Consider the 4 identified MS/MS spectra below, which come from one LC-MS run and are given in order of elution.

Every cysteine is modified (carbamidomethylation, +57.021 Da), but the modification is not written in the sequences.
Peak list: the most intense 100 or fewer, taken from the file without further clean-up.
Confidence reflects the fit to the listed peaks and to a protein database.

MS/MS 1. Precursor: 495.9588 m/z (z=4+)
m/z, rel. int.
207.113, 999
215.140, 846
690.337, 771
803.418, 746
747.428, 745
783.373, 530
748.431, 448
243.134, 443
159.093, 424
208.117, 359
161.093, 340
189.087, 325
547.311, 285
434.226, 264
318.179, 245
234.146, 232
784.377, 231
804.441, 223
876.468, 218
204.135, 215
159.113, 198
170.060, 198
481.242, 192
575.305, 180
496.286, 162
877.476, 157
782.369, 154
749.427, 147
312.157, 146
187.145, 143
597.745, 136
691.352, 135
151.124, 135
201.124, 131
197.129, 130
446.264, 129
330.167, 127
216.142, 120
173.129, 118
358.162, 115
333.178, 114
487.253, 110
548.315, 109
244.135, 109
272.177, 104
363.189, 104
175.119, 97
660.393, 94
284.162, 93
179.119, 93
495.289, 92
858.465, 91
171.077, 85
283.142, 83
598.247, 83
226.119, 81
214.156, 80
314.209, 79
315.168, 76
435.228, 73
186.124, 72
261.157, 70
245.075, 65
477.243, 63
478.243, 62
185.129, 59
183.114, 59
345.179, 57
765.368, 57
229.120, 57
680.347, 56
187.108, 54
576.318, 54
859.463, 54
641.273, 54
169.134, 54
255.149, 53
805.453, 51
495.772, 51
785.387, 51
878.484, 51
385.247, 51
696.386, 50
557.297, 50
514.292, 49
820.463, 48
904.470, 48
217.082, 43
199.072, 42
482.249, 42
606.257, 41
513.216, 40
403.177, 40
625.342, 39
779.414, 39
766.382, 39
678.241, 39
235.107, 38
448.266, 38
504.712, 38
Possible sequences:
  WSFICHHGADECYGNK	0.90
Mass error: +0.9 ppm; Bond coverage: 5 of 15; Taxon: Bombyx mori
Matched peaks: imm. W 159.093 | y(3) 318.179 | y(4) 481.242 | y(2) 261.157 | y(5) 641.273 | y(4) M+1 482.249 | b(10)++ 606.257 | b(3)-H2O 403.177
Probable second peptide in the scan: LESIIAESK/2 at m/z 495.28, with y(2) 234.146 | b(2) 243.134 | b(3) 330.167 | y(3) 363.189 | y(4) 434.226 | y(5) 547.311 | y(6) 660.393 | y(7) 747.428 | y(8) 876.468

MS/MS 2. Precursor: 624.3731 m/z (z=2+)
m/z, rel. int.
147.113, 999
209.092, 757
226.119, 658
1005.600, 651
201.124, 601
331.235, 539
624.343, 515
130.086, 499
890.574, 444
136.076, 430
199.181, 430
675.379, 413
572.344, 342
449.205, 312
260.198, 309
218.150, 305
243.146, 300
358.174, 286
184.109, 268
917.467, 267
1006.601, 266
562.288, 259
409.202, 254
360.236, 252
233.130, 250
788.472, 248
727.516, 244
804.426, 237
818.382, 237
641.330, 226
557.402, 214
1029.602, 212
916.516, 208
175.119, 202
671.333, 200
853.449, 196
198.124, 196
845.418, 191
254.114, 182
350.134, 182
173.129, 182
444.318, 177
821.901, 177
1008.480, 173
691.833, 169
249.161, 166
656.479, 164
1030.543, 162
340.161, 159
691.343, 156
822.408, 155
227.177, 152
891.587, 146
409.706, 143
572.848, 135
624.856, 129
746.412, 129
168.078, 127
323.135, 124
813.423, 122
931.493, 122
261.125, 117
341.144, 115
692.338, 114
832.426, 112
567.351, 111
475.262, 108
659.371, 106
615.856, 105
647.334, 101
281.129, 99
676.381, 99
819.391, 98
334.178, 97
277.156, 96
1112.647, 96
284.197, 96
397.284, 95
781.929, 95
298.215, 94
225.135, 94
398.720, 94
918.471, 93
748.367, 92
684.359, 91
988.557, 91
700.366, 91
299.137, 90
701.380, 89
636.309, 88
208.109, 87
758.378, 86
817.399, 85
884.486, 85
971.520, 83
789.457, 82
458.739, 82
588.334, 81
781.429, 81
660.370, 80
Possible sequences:
  NKDYAVLIALK	0.99
Mass error: +2.5 ppm; Bond coverage: 10 of 10; Taxon: Bombyx mori
Matched peaks: y(1) 147.113 | b(2)-NH3 226.119 | y(9) 1005.600 | y(3) 331.235 | y(1)-NH3 130.086 | y(8) 890.574 | imm. Y 136.076 | int(DYAV) 449.205 | y(2) 260.198 | b(2) 243.146 | b(3) 358.174 | y(9) M+1 1006.601 | y(7) 727.516 | b(7) 804.426 | y(5) 557.402 | int(DYA) 350.134 | y(4) 444.318 | y(6) 656.479 | b(3)-H2O 340.161 | b(6) 691.343 | b(3)-NH3 341.144 | y(10)++ 567.351 | parent-NH3++ 615.856 | int(YAV) 334.178 | int(AVL) 284.197 | int(AVLI) 397.284 | int(LIA) 298.215 | b(2)-H2O 225.135 | b(9) 988.557 | b(9)-NH3 971.520

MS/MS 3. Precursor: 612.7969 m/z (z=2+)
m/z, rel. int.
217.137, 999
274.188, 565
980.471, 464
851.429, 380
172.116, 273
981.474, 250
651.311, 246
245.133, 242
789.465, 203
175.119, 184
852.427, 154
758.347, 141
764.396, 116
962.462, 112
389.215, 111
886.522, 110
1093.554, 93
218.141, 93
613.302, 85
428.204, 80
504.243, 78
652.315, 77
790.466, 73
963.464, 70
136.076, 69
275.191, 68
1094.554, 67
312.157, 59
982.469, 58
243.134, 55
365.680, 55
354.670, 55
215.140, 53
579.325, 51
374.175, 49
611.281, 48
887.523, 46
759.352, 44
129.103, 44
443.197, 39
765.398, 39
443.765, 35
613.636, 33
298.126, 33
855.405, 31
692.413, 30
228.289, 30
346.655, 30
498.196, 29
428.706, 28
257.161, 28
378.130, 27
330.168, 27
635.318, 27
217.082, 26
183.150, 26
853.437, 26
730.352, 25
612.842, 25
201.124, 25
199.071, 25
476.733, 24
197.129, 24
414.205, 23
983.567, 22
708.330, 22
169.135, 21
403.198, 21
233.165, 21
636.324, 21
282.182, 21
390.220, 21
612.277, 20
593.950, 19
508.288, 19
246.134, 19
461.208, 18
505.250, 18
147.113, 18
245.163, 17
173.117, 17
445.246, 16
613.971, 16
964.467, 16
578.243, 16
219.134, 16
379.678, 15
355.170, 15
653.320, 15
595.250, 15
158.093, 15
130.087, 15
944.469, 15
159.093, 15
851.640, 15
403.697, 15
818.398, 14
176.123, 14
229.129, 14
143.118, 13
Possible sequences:
  MLESLFDDVR	0.90
Mass error: -5.2 ppm; Bond coverage: 9 of 9; Taxon: Bombyx mori
Matched peaks: a(2) 217.137 | y(2) 274.188 | y(8) 980.471 | y(7) 851.429 | y(8) M+1 981.474 | y(5) 651.311 | b(2) 245.133 | y(1) 175.119 | y(7) M+1 852.427 | y(6) 764.396 | y(8)-H2O 962.462 | y(3) 389.215 | y(9) 1093.554 | a(2) M+1 218.141 | y(4) 504.243 | y(5) M+1 652.315 | y(8)-H2O M+1 963.464 | y(2) M+1 275.191 | y(9) M+1 1094.554 | int(LES-H2O) 312.157 | y(8) M+2 982.469 | int(LE) 243.134 | int(LE-CO) 215.140 | b(3) 374.175 | b(4)-H2O 443.197 | y(6) M+1 765.398 | y(2)-NH3 257.161 | int(FDD) 378.130 | int(LES) 330.168 | int(ES) 217.082 | y(7) M+2 853.437 | int(SL) 201.124 | int(ES-H2O) 199.071 | y(3) M+1 390.220 | b(2) M+1 246.134 | b(4) 461.208 | y(4) M+1 505.250 | y(8)-H2O M+2 964.467 | y(5) M+2 653.320 | y(1)-NH3 158.093 | y(1) M+1 176.123

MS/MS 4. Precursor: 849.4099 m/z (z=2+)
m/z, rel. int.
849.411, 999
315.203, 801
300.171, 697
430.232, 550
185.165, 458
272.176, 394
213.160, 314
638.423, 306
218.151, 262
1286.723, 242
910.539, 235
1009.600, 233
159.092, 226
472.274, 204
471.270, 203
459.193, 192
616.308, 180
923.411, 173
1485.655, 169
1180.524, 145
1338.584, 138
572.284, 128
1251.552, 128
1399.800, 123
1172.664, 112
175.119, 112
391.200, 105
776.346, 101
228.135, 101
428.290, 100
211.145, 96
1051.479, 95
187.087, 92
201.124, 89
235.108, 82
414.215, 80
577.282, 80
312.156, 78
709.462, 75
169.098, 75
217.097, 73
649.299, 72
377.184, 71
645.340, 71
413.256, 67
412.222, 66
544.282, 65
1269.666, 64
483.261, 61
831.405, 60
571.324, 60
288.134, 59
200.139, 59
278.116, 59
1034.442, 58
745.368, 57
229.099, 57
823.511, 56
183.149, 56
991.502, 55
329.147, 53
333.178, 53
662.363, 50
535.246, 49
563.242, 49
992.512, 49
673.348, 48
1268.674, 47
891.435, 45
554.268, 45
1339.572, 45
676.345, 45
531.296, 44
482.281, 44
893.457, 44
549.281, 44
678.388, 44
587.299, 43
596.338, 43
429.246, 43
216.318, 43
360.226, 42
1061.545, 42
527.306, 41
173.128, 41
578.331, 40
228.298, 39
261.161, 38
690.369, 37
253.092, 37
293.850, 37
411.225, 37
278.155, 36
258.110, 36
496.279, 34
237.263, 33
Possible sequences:
  VLFSAEQFCWPDAK	0.90
Mass error: +7.8 ppm; Bond coverage: 11 of 13
Matched peaks: parent++ 849.411 | y(4) 430.232 | a(2) 185.165 | b(2) 213.160 | y(2) 218.151 | imm. W 159.092 | y(5) 616.308 | y(7) 923.411 | y(12) 1485.655 | y(9) 1180.524 | y(11) 1338.584 | y(10) 1251.552 | y(6) 776.346 | y(8) 1051.479 | y(2)-NH3 201.124 | y(4)-H2O 412.222 | y(2)-H2O 200.139 | y(8)-NH3 1034.442 | int(AEQ) 329.147 | y(3) 333.178 | b(3) 360.226
Probable second peptide in the scan: IWINYVSNAPIIPAK/2 at m/z 849.98, with b(2) 300.171 | y(3) 315.203 | b(3) 413.256 | y(4) 428.290 | y(6) 638.423 | b(5) 690.369 | y(7) 709.462 | y(8) 823.511 | y(9) 910.539 | b(9) 1061.545 | y(12) 1286.723 | y(13) 1399.800

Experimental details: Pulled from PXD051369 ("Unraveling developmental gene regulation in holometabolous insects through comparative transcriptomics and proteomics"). This one is from Bombyx mori. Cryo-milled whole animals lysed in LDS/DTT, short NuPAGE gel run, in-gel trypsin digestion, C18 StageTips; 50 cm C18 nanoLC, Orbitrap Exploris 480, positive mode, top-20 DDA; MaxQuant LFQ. Digested with trypsin. The mass spectrometer used was Orbitrap Exploris 480, with HCD as the fragmentation method.